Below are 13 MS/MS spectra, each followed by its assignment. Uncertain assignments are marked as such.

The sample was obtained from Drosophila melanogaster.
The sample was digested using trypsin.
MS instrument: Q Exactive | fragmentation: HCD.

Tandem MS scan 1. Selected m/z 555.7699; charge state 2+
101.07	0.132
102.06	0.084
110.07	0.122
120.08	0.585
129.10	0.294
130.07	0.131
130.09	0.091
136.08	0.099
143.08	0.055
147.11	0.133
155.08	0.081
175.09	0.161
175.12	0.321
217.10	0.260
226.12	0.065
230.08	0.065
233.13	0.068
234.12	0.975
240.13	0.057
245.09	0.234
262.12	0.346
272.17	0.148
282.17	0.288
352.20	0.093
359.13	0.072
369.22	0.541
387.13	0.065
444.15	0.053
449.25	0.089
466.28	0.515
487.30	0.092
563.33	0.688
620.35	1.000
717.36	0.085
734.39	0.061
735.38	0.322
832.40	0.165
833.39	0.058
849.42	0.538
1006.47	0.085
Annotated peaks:
120.08  F immonium
155.08  internal-GP
175.12  y(1)
230.08  internal-NN(+0.98)
234.12  a(2)
245.09  b(2)-NH3
262.12  b(2)
272.17  y(2)
282.17  y(5)²⁺
352.20  y(3)-NH3
359.13  b(3)-NH3
369.22  y(3)
449.25  y(4)-NH3
466.28  y(4)
563.33  y(5)
620.35  y(6)
735.38  y(7)
832.40  y(8)-NH3
849.42  y(8)
What it could be:
  NFNN(+0.98)GPPPPR | 98%
Formula: C49H71N15O15 | Monoisotopic mass: 1109.5254 Da | From protein: Y-box protein (yps, O46173) | Taxon: Drosophila melanogaster

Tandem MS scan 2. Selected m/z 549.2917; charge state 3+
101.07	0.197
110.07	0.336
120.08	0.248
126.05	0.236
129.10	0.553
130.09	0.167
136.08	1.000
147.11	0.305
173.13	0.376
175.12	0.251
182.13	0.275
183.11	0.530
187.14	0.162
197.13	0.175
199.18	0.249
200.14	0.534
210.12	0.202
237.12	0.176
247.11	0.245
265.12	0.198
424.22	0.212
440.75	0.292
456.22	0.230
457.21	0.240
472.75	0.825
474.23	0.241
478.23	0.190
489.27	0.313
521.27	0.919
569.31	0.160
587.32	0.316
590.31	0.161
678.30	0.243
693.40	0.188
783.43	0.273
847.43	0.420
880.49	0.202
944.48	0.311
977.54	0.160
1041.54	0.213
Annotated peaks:
101.07  a(1)
129.10  y(1)-H2O
130.09  y(1)-NH3
136.08  Y immonium
147.11  y(1)
200.14  a(2)
210.12  b(2)-H2O
237.12  internal-YT-CO
247.11  internal-YT-H2O
265.12  internal-YT
424.22  y(7)²⁺
440.75  y(8)-CH4SO²⁺
472.75  y(8)²⁺
474.23  b(4)-H2O
489.27  y(9)-CH4SO²⁺
521.27  y(9)²⁺
569.31  y(10)-NH3²⁺
587.32  b(5)-H2O
783.43  y(7)-CH4SO
847.43  y(7)
880.49  y(8)-CH4SO
944.48  y(8)
977.54  y(9)-CH4SO
1041.54  y(9)
What it could be:
  QVYTIPPPKEQM(+15.99)AK | 90%
Formula: C74H120N18O22S | Monoisotopic mass: 1644.8545 Da

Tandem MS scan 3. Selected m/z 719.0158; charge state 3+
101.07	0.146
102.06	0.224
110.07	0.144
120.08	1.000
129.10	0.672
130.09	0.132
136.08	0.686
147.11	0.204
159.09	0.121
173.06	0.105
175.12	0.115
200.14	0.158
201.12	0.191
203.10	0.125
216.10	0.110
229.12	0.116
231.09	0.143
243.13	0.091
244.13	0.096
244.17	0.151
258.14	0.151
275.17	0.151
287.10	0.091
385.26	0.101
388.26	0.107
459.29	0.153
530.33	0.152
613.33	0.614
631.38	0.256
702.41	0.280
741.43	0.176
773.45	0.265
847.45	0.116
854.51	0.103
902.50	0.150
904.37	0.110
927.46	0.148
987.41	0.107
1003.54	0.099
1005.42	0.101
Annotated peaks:
101.07  Q immonium
102.06  E immonium
120.08  F immonium
129.10  y(1)-H2O
130.09  y(1)-NH3
147.11  y(1)
200.14  b(2)
201.12  internal-DI-CO
229.12  internal-DI
244.13  internal-AAT
258.14  y(2)-NH3
275.17  y(2)
388.26  y(3)
459.29  y(4)
530.33  y(5)
631.38  y(6)
702.41  y(7)
773.45  y(8)
902.50  y(9)
904.37  b(8)
987.41  b(9)-H2O
1003.54  y(10)
1005.42  b(9)
What it could be:
  KAPS(+79.97)PDIDTFTEAATAALQK | 90%
Formula: C91H148N23O35P | Monoisotopic mass: 2154.0246 Da

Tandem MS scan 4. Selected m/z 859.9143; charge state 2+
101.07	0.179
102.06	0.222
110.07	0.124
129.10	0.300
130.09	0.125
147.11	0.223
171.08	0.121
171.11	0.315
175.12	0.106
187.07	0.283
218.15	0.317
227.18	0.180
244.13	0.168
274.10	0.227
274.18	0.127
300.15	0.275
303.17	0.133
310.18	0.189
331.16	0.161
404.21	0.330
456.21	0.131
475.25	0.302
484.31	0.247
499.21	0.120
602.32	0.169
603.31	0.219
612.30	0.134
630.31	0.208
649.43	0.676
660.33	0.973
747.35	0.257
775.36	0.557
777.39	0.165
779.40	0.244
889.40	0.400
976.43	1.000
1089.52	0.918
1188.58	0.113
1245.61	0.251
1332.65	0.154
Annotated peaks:
102.06  E immonium
129.10  y(1)-H2O
130.09  y(1)-NH3
147.11  y(1)
171.11  b(2)
187.07  internal-GE
218.15  y(2)
244.13  internal-SGV
274.10  internal-GES
300.15  b(3)
331.16  internal-SSGV
404.21  y(4)
456.21  b(5)-H2O
475.25  y(5)
602.32  a(7)
603.31  y(7)
612.30  b(7)-H2O
630.31  b(7)
660.33  y(8)
775.36  y(9)
889.40  y(10)
976.43  y(11)
1089.52  y(12)
1188.58  y(13)
1245.61  y(14)
1332.65  y(15)
What it could be:
  LGESSGVLSNN(+0.98)GGAAGEAK | 98%
Formula: C69H115N21O30 | Monoisotopic mass: 1717.8119 Da | From protein: Cwc25 (Cwc25, Q9VQF5) | Taxon: Drosophila melanogaster

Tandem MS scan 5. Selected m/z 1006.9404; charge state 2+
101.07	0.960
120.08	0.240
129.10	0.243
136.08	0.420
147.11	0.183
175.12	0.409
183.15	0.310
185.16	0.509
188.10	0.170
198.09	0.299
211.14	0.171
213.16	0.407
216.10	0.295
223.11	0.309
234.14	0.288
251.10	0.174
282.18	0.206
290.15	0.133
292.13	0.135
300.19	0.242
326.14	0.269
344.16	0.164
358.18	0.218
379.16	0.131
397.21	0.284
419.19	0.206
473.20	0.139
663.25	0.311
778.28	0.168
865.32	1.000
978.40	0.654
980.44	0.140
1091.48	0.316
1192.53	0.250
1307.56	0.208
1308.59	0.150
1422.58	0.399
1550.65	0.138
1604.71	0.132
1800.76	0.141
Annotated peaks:
101.07  Q immonium
136.08  Y immonium
175.12  y(1)
185.16  a(2)
213.16  b(2)
223.11  internal-SY-CO
251.10  internal-SY
282.18  b(3)-H2O
290.15  y(2)
292.13  internal-YQ
300.19  b(3)
379.16  internal-SYQ
419.19  y(3)
663.25  y(5)
778.28  y(6)
865.32  y(7)
978.40  y(8)
1091.48  y(9)
1192.53  y(10)
1307.56  y(11)
1422.58  y(12)
1550.65  y(13)
What it could be:
  LVSYQDDTLISDEDEDR | 90%
Formula: C83H129N21O37 | Monoisotopic mass: 2011.8858 Da | From protein: LP07727p (Dmel\CG2063, Q7K0K1) | Taxon: Drosophila melanogaster

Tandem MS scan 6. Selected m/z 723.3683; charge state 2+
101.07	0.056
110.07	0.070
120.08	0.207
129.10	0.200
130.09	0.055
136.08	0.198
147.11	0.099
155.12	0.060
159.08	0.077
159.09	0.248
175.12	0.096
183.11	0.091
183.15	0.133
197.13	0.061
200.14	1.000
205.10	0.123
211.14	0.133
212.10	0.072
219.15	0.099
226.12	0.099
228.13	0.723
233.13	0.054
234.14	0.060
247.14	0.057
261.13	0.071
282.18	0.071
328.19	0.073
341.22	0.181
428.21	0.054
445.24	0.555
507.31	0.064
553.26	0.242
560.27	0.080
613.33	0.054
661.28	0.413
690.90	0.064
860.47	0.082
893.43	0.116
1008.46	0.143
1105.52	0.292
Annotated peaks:
129.10  y(1)-H2O
130.09  y(1)-NH3
136.08  Y immonium
147.11  y(1)
183.15  internal-LP-CO
200.14  a(2)
211.14  internal-LP
212.10  internal-PN
228.13  b(2)
234.14  y(2)
341.22  b(3)
428.21  y(4)-NH3
445.24  y(4)
553.26  y(10)²⁺
560.27  y(5)
661.28  internal-PN(+0.98)GLYD
893.43  y(8)
1008.46  y(9)
1105.52  y(10)
What it could be:
  NILPN(+0.98)GLYDPNSK | 90%
Formula: C64H100N16O22 | Monoisotopic mass: 1444.7198 Da | From protein: Importin-9 (Ipo9, Q9VGP4) | Taxon: Drosophila melanogaster

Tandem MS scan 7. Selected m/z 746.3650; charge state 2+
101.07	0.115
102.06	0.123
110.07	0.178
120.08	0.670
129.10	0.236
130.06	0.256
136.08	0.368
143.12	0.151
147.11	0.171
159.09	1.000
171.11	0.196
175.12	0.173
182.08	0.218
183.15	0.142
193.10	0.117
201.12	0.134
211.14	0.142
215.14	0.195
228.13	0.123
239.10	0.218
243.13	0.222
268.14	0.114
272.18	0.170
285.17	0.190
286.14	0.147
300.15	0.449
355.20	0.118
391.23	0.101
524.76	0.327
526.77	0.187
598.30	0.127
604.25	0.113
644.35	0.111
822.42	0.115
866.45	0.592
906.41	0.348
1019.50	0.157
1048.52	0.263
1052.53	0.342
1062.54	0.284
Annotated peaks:
102.06  E immonium
143.12  a(2)
159.09  W immonium
171.11  b(2)
175.12  y(1)
286.14  b(3)
906.41  y(8)
1019.50  y(9)
What it could be:
  AVDWISLDEETGR with an M+1 precursor | 65%

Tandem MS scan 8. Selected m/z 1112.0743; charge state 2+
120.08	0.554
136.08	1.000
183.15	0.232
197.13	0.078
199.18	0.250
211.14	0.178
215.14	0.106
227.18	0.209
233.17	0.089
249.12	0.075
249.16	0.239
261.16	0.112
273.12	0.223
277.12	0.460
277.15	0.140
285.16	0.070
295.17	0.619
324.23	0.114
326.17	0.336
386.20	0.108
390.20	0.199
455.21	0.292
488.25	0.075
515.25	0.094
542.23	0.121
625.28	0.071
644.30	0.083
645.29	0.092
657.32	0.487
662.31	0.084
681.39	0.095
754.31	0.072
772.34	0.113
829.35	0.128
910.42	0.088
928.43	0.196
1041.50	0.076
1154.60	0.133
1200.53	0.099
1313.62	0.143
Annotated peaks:
120.08  F immonium
136.08  Y immonium
199.18  a(2)
227.18  b(2)
273.12  internal-TGN
277.15  y(2)-H2O
285.16  internal-GNL
295.17  y(2)
324.23  b(3)
326.17  internal-PID
386.20  internal-TGNL
390.20  internal-LFE
455.21  internal-PIDE
681.39  b(6)
1154.60  b(11)
What it could be:
  ILPIDESTEGVTGNLFEIYL | 85%
Formula: C102H159N21O34 | Monoisotopic mass: 2222.1358 Da

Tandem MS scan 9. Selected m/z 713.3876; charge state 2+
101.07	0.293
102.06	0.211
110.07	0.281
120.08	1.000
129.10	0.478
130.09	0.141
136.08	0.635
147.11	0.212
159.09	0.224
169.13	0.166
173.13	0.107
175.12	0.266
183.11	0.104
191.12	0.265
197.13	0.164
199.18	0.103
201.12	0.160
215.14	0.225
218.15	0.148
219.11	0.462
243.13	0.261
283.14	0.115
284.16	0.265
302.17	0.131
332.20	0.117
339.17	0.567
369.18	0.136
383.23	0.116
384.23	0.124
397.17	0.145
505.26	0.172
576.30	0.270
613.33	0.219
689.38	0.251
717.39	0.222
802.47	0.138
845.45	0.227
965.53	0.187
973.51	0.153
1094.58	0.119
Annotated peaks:
102.06  E immonium
120.08  F immonium
129.10  y(1)-H2O
130.09  y(1)-NH3
136.08  Y immonium
147.11  y(1)
191.12  a(2)
201.12  y(2)-NH3
215.14  internal-LE-CO
218.15  y(2)
219.11  b(2)
243.13  internal-LE
332.20  b(3)
505.26  y(5)
576.30  y(6)
689.38  y(7)
802.47  y(8)
965.53  y(9)
1094.58  y(10)
What it could be:
  FALEYLLAGTEAK | 99%
Formula: C67H104N14O20 | Monoisotopic mass: 1424.7551 Da

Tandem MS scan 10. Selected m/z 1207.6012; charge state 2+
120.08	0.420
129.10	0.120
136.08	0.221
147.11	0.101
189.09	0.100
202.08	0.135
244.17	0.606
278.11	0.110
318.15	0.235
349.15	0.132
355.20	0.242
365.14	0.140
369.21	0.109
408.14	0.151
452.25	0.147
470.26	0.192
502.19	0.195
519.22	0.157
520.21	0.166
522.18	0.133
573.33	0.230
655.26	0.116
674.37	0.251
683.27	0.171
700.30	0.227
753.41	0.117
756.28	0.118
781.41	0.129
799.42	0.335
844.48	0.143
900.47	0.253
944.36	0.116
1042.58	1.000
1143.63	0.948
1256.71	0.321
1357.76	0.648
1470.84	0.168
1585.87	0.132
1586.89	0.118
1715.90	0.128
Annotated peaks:
120.08  F immonium
129.10  y(1)-H2O
136.08  Y immonium
147.11  y(1)
189.09  b(2)
202.08  internal-SN
244.17  y(2)
278.11  internal-NY
318.15  b(3)-H2O
349.15  internal-FSN
355.20  y(3)-H2O
365.14  internal-SNY
369.21  internal-PTGL
408.14  internal-YED
470.26  internal-PTGLT
519.22  b(5)-H2O
520.21  b(5)-NH3
522.18  internal-NYED
573.33  y(5)
674.37  y(6)
683.27  b(6)-NH3
700.30  b(6)
844.48  y(8)
944.36  b(8)
1042.58  y(10)
1143.63  y(11)
1256.71  y(12)
1357.76  y(13)
1470.84  y(14)
1585.87  y(15)
What it could be:
  STFSNYEDITITPTGLTSLEPK | 99%
Formula: C107H168N24O39 | Monoisotopic mass: 2413.1901 Da

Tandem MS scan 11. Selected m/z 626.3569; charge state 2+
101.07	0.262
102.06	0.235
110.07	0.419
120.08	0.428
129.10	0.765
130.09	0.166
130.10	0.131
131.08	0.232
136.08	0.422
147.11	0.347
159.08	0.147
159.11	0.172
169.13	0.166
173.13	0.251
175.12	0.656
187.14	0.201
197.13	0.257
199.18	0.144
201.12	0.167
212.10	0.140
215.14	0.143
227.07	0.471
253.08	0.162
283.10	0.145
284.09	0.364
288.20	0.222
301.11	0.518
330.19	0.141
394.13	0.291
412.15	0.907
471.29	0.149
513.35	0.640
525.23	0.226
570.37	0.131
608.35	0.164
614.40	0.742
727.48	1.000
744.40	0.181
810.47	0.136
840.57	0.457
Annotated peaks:
102.06  a(1)
175.12  y(1)
187.14  internal-LT-CO
197.13  internal-LT-H2O
215.14  internal-LT
227.07  b(2)-NH3
283.10  b(3)-H2O
284.09  b(3)-NH3
301.11  b(3)
394.13  b(4)-H2O
412.15  b(4)
513.35  y(4)
525.23  b(5)
614.40  y(5)
727.48  y(6)
840.57  y(7)
What it could be:
  ENGQ(-17.03)ILTPLKR | 50%
  EN(-17.03)GQILTPLKR | 25%

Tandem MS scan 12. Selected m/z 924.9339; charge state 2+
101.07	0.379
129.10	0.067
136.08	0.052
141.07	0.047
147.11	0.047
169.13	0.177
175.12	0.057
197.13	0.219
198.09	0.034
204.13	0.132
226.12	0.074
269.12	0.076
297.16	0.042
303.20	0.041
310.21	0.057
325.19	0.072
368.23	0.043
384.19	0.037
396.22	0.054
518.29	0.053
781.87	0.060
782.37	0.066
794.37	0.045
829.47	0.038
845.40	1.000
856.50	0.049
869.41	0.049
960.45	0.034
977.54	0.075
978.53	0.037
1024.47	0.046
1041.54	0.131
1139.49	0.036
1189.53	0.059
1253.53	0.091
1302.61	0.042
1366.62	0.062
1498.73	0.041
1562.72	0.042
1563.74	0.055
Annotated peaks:
101.07  Q immonium
129.10  y(1)-H2O
141.07  b(2)-H2O
147.11  y(1)
204.13  y(2)
269.12  b(3)-H2O
303.20  y(3)
310.21  internal-PVI
325.19  internal-QPV
384.19  b(4)
518.29  y(5)
781.87  y(14)²⁺
782.37  y(14)²⁺+i
794.37  y(7)
1024.47  y(9)
1139.49  y(10)
1189.53  y(11)-CH4SO
1253.53  y(11)
1302.61  y(12)-CH4SO
1366.62  y(12)
1498.73  y(14)-CH4SO
1562.72  y(14)
1563.74  y(14)+i
What it could be:
  ASQPVINDTEM(+15.99)ETNVGK | 99%
Formula: C75H125N21O31S | Monoisotopic mass: 1847.8571 Da | From protein: Something that sticks like glue, isoform A (snama, Q9XZ21) | Taxon: Drosophila melanogaster

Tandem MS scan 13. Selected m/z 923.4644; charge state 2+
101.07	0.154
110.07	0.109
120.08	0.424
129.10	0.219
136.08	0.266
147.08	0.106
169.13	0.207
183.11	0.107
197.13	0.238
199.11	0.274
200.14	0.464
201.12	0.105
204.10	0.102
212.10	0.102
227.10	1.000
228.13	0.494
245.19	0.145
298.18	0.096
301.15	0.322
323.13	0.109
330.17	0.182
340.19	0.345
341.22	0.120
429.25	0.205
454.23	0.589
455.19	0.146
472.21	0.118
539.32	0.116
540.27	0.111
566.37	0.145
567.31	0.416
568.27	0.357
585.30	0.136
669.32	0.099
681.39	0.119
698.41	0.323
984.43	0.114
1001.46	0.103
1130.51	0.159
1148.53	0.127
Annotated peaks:
101.07  a(1)
120.08  F immonium
212.10  b(2)-H2O
245.19  y(2)
340.19  internal-PEI
454.23  internal-PEIN
455.19  b(4)-NH3
472.21  b(4)
568.27  b(5)-NH3
585.30  b(5)
669.32  b(6)-NH3
681.39  y(6)-NH3
698.41  y(6)
984.43  b(9)-NH3
1001.46  b(9)
1130.51  b(10)-H2O
1148.53  b(10)
What it could be:
  QTQNITEEGFPEINLL | 90%
Formula: C81H128N20O29 | Monoisotopic mass: 1844.9156 Da | From protein: FACT complex subunit spt16 (dre4, Q8IRG6) | Taxon: Drosophila melanogaster